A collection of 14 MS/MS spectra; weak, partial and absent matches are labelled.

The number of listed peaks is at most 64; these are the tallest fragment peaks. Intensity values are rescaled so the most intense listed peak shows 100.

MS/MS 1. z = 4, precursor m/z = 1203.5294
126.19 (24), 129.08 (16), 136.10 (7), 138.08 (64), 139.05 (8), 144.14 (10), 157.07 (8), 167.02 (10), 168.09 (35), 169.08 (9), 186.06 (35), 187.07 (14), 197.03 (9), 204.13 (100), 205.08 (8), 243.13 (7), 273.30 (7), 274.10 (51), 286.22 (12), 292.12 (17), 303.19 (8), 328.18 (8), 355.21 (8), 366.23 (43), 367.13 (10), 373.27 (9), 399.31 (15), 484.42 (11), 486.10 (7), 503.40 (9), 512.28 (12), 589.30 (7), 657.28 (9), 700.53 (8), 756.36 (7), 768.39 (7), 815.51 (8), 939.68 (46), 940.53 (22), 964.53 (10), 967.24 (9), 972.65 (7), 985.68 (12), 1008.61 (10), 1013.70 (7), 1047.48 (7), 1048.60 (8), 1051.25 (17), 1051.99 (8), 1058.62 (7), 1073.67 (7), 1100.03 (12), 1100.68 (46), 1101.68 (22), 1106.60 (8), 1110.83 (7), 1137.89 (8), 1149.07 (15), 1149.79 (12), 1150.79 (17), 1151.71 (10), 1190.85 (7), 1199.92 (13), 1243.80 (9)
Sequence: unassigned

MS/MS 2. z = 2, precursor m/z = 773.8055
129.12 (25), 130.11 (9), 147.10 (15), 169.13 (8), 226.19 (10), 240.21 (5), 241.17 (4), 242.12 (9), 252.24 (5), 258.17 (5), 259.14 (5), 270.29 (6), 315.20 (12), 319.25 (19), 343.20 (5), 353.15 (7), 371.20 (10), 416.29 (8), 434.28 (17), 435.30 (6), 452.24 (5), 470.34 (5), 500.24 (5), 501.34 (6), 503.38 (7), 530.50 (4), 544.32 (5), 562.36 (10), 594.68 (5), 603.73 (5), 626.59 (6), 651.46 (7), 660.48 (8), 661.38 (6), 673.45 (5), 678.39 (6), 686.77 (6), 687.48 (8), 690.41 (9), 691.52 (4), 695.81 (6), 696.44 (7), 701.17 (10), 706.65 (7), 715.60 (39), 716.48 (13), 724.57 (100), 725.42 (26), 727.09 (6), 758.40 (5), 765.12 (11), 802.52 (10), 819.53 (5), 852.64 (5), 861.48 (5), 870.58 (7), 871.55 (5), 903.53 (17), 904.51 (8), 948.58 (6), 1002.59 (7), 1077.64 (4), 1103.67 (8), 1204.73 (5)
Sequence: QDTASESS(ph)DGEGRK
Confidence: 40%
Also possible: QDTASES(ph)SDGEGRK - 20%; QDTAS(ph)ESSDGEGRK - 15%; QDT(ph)ASESSDGEGRK - 5%
Localization is not certain.
Peak labels (top candidate): 129.12: y1-H2O; 147.10: y1; 226.19: b2-H2O; 343.20: y3-NH3; 416.29: b4; 503.38: b5; 724.57: precursor-H3PO4²⁺; 765.12: precursor-H2O²⁺; 903.53: b9-H3PO4; 904.51: b9-H3PO4 iso1

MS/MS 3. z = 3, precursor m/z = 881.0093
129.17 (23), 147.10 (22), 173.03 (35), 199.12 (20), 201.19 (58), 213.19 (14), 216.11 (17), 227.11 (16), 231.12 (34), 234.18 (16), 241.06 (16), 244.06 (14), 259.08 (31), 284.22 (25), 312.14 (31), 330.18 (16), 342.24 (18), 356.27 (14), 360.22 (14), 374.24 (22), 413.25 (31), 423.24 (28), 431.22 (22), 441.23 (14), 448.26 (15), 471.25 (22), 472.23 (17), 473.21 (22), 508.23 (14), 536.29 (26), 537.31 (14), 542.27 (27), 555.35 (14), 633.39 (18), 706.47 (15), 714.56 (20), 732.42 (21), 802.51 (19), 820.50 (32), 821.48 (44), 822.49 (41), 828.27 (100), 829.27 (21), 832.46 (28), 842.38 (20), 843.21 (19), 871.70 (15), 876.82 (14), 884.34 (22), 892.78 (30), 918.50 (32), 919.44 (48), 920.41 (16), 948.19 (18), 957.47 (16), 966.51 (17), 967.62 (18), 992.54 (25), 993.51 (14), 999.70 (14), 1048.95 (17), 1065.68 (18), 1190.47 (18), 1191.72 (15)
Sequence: AETEEAEEPEEDGEEHVC(cam)VS(ph)ASK
Confidence: 90%
Also possible: AETEEAEEPEEDGEEHVC(cam)VSAS(ph)K - 5%
Localization is not certain.
Error: +0.1 ppm; Protein: Microtubule-associated protein 1B (MAP1B, P46821); Position in protein: 946-968
Peak labels (top candidate): 129.17: y1-H2O; 147.10: y1; 173.03: a2; 201.19: b2; 216.11: y2-H2O or b4²⁺; 234.18: y2; 284.22: b3-H2O; 374.24: y4-H3PO4; 413.25: b4-H2O; 431.22: b4; 473.21: y5-H3PO4; 542.27: b5-H2O; 732.42: y7-H3PO4 or a7; 828.27: y14²⁺; 876.82: y15²⁺; 967.62: y8; 992.54: y18-H3PO4²⁺

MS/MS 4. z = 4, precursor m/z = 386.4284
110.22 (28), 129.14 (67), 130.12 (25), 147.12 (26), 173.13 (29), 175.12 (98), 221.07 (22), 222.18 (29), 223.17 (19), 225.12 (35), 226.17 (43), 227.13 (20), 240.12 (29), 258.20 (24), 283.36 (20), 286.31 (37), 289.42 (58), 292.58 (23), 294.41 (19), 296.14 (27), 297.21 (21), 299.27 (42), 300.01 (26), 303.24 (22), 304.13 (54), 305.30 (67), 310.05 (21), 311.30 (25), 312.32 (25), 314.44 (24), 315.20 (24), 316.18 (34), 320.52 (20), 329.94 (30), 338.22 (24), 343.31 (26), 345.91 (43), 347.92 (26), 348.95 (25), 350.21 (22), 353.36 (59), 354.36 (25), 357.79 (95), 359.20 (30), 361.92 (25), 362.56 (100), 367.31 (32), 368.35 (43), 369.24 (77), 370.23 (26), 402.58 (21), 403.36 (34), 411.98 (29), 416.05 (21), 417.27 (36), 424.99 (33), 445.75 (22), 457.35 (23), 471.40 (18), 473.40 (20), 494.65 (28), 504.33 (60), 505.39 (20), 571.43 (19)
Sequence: GS(ph)RGQHQAHSLER
Confidence: 95%
Error: -0.2 ppm; Protein: Myelin proteolipid protein (PLP1, P60201); Position in protein: 125-137
Peak labels: 110.22: imm H; 175.12: y1; 225.12: b2; 303.24: b6-H3PO4²⁺; 304.13: y2; 367.31: b7-H3PO4²⁺; 417.27: y3; 471.40: b9-H3PO4²⁺; 504.33: y4; 505.39: y4 iso1; 571.43: b11-H3PO4²⁺

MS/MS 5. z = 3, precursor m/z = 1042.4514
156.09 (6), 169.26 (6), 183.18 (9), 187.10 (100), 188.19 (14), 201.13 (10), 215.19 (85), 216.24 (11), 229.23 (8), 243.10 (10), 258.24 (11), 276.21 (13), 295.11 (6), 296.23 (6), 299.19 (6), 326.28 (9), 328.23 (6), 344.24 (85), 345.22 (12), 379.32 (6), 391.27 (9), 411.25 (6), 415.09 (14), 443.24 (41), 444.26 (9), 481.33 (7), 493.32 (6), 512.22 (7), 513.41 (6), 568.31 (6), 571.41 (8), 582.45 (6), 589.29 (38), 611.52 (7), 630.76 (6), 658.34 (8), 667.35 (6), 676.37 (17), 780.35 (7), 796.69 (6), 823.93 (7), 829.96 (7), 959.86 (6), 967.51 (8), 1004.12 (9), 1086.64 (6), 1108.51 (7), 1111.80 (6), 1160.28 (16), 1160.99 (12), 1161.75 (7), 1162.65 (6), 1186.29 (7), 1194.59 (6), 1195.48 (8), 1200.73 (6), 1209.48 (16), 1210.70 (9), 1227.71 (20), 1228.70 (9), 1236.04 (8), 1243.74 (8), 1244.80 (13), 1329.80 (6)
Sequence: not identified

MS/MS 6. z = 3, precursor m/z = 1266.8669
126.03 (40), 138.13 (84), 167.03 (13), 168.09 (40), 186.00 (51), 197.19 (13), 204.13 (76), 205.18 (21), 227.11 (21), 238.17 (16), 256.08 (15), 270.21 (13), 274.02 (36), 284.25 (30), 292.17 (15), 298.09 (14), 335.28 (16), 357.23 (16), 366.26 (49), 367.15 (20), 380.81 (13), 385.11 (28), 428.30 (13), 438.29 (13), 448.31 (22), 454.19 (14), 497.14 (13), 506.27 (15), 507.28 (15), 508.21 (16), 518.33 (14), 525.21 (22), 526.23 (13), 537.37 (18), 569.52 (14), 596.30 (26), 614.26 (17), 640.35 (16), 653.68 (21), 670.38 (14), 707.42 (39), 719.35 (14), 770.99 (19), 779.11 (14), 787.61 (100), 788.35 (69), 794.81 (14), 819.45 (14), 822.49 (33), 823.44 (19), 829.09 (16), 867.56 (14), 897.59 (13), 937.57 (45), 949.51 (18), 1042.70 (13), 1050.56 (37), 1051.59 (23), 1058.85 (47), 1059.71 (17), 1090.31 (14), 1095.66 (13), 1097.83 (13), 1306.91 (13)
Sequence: not identified

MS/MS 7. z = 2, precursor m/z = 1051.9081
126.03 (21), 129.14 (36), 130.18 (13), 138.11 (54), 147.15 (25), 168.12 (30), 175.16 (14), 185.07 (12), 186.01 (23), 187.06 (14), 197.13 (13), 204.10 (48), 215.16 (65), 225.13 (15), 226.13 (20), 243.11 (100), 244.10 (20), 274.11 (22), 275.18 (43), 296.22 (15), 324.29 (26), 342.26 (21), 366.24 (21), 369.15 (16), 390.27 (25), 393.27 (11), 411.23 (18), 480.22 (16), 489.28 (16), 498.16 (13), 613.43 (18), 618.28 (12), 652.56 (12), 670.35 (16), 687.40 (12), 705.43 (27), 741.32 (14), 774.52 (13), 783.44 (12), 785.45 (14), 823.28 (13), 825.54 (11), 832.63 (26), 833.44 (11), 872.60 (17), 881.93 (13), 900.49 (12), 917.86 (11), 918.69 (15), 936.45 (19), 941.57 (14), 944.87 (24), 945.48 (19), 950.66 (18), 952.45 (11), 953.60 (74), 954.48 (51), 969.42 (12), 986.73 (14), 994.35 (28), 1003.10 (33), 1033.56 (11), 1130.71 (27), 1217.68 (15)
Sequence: ELVSSSSSGSDS(ph)DS(ph)EVDKK
Confidence: 30%
Also possible: ELVSS(ph)SSSGSDSDS(ph)EVDKK - 15%; ELVSSSSSGS(ph)DSDS(ph)EVDKK - 15%; ELVS(ph)SSSSGSDSDS(ph)EVDKK - 10%
Localization is not certain.
Peak labels (top candidate): 129.14: y1-H2O; 147.15: y1; 215.16: a2; 225.13: b2-H2O; 243.11: b2; 275.18: y2; 324.29: b3-H2O; 342.26: b3; 390.27: y3; 411.23: b4-H2O; 489.28: y4; 618.28: y5; 687.40: y6-H3PO4; 785.45: y6; 900.49: y7; 969.42: y8-H3PO4; 1003.10: precursor-H3PO4²⁺

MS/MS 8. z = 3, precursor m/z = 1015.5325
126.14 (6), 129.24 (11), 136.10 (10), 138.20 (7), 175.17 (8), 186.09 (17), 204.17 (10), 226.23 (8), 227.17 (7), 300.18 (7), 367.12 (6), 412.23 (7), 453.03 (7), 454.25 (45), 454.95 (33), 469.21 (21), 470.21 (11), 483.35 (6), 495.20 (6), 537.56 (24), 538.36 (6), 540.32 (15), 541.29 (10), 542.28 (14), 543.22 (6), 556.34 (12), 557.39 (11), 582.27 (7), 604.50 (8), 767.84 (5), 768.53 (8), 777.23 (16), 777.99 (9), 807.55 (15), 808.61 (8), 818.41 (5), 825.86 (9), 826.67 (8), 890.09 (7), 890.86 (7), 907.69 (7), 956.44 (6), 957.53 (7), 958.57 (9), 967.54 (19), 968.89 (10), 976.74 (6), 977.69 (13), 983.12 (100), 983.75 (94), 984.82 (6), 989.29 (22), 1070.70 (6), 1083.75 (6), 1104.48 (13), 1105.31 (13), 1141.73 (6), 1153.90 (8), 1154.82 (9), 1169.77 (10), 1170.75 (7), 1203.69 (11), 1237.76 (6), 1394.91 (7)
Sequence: none found

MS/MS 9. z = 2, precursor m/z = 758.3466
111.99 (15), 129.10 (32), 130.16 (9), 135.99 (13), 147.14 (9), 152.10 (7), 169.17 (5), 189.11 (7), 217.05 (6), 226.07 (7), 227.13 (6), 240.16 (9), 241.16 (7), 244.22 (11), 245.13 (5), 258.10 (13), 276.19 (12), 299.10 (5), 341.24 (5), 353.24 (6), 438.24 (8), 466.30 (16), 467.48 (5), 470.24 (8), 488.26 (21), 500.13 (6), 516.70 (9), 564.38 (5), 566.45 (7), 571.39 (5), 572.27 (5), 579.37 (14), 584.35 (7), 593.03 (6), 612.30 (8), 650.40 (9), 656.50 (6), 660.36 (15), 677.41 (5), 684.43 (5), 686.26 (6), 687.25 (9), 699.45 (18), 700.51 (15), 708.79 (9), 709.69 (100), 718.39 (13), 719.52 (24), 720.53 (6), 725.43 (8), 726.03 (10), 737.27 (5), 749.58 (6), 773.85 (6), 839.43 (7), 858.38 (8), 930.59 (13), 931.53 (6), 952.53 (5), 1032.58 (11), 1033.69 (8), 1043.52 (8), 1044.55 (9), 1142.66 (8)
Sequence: not identified

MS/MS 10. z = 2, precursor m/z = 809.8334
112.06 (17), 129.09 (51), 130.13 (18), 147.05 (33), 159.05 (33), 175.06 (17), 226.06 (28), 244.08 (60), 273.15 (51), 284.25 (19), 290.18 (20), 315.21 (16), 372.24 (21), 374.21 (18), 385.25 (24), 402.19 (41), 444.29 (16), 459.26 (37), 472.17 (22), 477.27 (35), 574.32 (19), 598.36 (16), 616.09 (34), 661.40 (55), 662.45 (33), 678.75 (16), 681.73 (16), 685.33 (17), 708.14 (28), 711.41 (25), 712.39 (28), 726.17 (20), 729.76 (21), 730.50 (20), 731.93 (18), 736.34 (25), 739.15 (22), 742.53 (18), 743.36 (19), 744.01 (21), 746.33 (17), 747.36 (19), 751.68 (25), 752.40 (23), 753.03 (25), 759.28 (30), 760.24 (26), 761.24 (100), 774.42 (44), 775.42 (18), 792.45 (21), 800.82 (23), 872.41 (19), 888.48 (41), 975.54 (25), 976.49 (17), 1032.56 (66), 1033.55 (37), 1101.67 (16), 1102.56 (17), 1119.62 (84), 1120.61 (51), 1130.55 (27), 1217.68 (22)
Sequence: TGNESGSNLSDSGS(ph)VK
Confidence: 60%
Also possible: TGNESGSNLS(ph)DSGSVK - 20%; TGNESGSNLSDS(ph)GSVK - 15%
Localization is not certain.
Protein: CAP-Gly domain-containing linker protein 2 (CLIP2, Q9UDT6); Position in protein: 198-213
Peak labels (top candidate): 129.09: y1-H2O; 147.05: y1; 159.05: b2; 273.15: b3; 315.21: y3-H3PO4; 372.24: y4-H3PO4; 374.21: a4; 385.25: b4-NH3; 402.19: b4; 459.26: y5-H3PO4; 472.17: b5-NH3; 574.32: y6-H3PO4; 661.40: y7-H3PO4; 747.36: b8; 759.28: y7; 761.24: precursor-H3PO4²⁺; 774.42: y8-H3PO4; 775.42: y8-H3PO4 iso1; 800.82: precursor-H2O²⁺; 872.41: y8; 888.48: y9-H3PO4; 975.54: y10-H3PO4; 976.49: y10-H3PO4 iso1; 1032.56: y11-H3PO4; 1033.55: y11-H3PO4 iso1; 1119.62: y12-H3PO4; 1120.61: y12-H3PO4 iso1; 1130.55: y11

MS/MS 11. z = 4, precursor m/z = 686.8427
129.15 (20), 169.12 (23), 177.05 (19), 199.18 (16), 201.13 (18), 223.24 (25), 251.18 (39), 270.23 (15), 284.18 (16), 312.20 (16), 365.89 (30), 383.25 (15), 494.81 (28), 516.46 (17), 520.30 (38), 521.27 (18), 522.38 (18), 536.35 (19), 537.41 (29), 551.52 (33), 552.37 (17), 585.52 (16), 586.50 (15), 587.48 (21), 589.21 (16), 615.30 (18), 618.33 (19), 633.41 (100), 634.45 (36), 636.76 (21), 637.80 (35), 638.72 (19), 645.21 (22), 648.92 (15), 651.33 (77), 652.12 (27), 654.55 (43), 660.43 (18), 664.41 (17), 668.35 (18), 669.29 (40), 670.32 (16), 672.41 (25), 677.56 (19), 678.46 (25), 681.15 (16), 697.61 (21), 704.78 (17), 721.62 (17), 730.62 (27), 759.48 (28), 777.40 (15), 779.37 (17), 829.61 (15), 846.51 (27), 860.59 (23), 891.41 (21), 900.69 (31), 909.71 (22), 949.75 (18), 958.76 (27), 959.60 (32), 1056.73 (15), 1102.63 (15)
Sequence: HIPTALPVSGTLSS(ph)SNPDLLQSHHR
Confidence: 40%
Also possible: HIPTALPVSGTLS(ph)SSNPDLLQSHHR - 30%; HIPTALPVSGTLSSS(ph)NPDLLQSHHR - 15%; HIPTALPVS(ph)GTLSSSNPDLLQSHHR - 5%
Localization is not certain.
Protein: Rap guanine nucleotide exchange factor 2 (RAPGEF2, Q9Y4G8); Position in protein: 571-595
Peak labels (top candidate): 223.24: a2; 251.18: b2; 312.20: y2; 365.89: b7²⁺; 520.30: b5; 536.35: y4; 585.52: b12-H2O²⁺ or y15-H2O³⁺; 615.30: b6-H2O; 633.41: b6; 634.45: b6 iso1; 637.80: b13²⁺; 664.41: y5; 721.62: b14²⁺; 730.62: b7 or y13-H3PO4²⁺; 759.48: y6-H2O; 777.40: y6; 779.37: y13²⁺ or b23-H3PO4³⁺; 829.61: b8; 909.71: y17-H3PO4²⁺; 958.76: y17²⁺; 1102.63: y9

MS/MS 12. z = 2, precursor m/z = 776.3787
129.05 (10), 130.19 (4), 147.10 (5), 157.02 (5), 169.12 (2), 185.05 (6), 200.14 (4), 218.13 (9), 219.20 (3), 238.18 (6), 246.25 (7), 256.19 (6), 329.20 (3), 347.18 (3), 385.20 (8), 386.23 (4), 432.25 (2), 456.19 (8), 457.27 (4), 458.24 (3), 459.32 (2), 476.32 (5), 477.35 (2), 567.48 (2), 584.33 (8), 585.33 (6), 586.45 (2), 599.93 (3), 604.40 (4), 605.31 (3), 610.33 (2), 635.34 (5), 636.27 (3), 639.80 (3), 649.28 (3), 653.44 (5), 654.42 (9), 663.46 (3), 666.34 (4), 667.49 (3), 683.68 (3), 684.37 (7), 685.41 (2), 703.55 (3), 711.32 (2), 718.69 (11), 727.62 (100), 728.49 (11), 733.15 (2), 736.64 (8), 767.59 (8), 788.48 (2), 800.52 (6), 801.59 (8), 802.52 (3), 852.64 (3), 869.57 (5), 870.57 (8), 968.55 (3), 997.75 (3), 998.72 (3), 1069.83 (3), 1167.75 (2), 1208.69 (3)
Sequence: SPAEAKS(ph)PVKEEAK at M+1
Confidence: 90%
Peak labels: 129.05: y1-H2O; 147.10: y1; 185.05: b2; 200.14: y2-H2O; 218.13: y2; 238.18: b3-H2O; 256.19: b3; 329.20: y3-H2O; 347.18: y3; 385.20: b4; 456.19: b5; 476.32: y4; 584.33: b6; 604.40: y5; 653.44: b7-H3PO4; 703.55: y6; 800.52: y7; 869.57: y8-H3PO4

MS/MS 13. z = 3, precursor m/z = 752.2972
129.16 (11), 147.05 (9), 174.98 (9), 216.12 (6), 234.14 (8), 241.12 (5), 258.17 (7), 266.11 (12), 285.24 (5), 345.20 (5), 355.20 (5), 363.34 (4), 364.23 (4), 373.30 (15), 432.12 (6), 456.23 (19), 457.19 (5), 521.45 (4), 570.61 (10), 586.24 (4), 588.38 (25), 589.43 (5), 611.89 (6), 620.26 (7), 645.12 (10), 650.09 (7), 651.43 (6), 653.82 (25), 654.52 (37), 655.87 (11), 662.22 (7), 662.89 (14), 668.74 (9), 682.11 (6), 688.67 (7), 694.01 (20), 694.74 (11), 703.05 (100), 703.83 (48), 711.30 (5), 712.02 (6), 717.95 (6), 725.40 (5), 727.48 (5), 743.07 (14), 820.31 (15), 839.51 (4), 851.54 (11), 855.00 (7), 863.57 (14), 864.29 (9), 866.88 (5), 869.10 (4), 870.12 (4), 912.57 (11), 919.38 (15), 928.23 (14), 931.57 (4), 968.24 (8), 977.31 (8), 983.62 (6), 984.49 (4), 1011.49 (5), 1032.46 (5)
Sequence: SSQESGEETGS(ph)QENHPQESK
Confidence: 80%
Also possible: SSQESGEET(ph)GSQENHPQESK - 20%
Localization is not certain.
Protein: Secretogranin-1 (CHGB, P05060); Position in protein: 235-254
Peak labels (top candidate): 129.16: y1-H2O; 147.05: y1 or a2; 174.98: b2; 216.12: y2-H2O; 234.14: y2; 345.20: y3-H2O; 432.12: b4; 588.38: y5; 589.43: y5 iso1; 611.89: y11-H3PO4²⁺; 711.30: y12²⁺; 725.40: y6; 839.51: y7; 863.57: y16-H3PO4²⁺; 869.10: y15²⁺; 912.57: y16²⁺; 928.23: y17-H3PO4²⁺; 1011.49: b18²⁺

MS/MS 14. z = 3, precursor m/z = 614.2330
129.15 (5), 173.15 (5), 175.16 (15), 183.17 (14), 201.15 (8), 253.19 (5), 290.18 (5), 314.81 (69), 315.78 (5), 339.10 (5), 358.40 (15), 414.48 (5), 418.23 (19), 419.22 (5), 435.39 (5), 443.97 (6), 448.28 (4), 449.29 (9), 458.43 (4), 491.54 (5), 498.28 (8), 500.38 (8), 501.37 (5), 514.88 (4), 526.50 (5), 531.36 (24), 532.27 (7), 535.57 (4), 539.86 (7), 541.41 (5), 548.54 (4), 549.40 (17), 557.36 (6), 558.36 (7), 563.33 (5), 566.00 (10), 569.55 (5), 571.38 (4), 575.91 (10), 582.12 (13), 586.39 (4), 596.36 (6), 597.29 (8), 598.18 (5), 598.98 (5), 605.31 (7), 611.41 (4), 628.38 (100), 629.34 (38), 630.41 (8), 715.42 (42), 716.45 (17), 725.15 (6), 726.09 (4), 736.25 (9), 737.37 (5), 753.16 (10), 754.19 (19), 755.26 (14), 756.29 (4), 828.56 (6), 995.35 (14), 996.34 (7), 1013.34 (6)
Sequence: NVS(ph)C(cam)SSLSNS(ph)NSEPAK
Confidence: 20%
Also possible: NVSC(cam)SSLS(ph)NS(ph)NSEPAK - 20%; NVSC(cam)SS(ph)LSNS(ph)NSEPAK - 10%; NVSC(cam)S(ph)SLSNS(ph)NSEPAK - 10%
Localization is not certain.
Peak labels (top candidate): 314.81: b5²⁺; 449.29: b8-H2O²⁺; 514.88: y10-H3PO4²⁺; 531.36: y5; 532.27: y5 iso1; 541.41: b4; 558.36: y11-H3PO4²⁺; 628.38: b5; 629.34: b5 iso1; 715.42: b6; 716.45: b6 iso1

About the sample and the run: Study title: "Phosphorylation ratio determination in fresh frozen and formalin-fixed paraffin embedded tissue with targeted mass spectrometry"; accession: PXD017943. The sample under study is from Homo sapiens. The study tests whether targeted parallel reaction monitoring (PRM) can determine phosphorylation ratios of selected phosphosites (AHNAK, CAMK2D, EIF4B, EGFR) in formalin-fixed paraffin-embedded (FFPE) tissue as well as in fresh frozen (FF) tissue. Normal brain and glioblastoma tissues were processed in parallel as FF and FFPE, with stable isotope labelled peptide spikes and repeated processing and injections to assess reproducibility. Note that the instrument was Orbitrap Fusion Lumos. Fragment m/z values are accurate only to about 0.5.